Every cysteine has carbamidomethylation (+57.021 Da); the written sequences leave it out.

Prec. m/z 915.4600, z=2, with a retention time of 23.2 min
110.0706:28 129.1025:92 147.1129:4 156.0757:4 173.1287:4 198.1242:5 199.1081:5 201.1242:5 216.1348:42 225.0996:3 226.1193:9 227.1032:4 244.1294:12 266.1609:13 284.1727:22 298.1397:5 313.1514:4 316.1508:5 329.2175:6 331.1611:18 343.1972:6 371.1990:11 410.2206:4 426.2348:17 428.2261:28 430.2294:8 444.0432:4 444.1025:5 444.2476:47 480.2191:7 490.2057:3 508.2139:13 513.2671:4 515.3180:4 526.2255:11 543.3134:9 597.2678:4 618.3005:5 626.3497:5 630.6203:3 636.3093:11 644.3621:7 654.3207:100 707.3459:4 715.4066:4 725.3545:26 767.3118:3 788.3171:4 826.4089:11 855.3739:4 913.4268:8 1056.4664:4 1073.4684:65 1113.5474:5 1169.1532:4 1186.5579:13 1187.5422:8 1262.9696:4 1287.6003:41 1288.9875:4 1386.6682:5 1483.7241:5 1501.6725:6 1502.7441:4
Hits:
1) ISKDVTICSTAPEGSHK | firm, 99%
Modifications: only the fixed ones; Elemental formula: C76H128N22O28S; Error: +3.6 ppm; Intensity explained: 87%; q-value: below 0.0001; Order taken from the database: I1-S2, P12-E13
Fragment ions: 147.11 -> y1; 284.17 -> y2; 371.20 -> y3; 428.23 -> y4; 654.32 -> y6; 725.35 -> y7; 826.41 -> y8; 913.43 -> y9; 1073.47 -> y10; 1186.56 -> y11; 1287.60 -> y12; 1386.67 -> y13; 1501.67 -> y14; 201.12 -> b2; 329.22 -> b3; 444.25 -> b4; 543.31 -> b5; 644.36 -> b6; 129.10 -> y1-H2O; 266.16 -> y2-H2O; 410.22 -> y4-H2O; 636.31 -> y6-H2O; 707.35 -> y7-H2O; 426.23 -> b4-H2O; 626.35 -> b6-H2O; 173.13 -> a2; 515.32 -> a5; 198.12 -> internal SK-H2O; 199.11 -> internal PE-CO; 216.13 -> internal SK; 225.10 -> internal SH; 227.10 -> internal PE; 244.13 -> internal KD; 298.14 -> internal APE; 313.15 -> internal SKD-H2O; 316.15 -> internal DVT; 331.16 -> internal SKD; 343.20 -> internal KDV; 430.23 -> internal SKDV; 508.21 -> internal PEGSH; 110.07 -> Imm-H

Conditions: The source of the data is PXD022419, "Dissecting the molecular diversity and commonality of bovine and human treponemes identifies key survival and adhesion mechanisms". The sample: material: cell pellet. The protein sample was treated with trypsin for digestion. The data come from Q Exactive.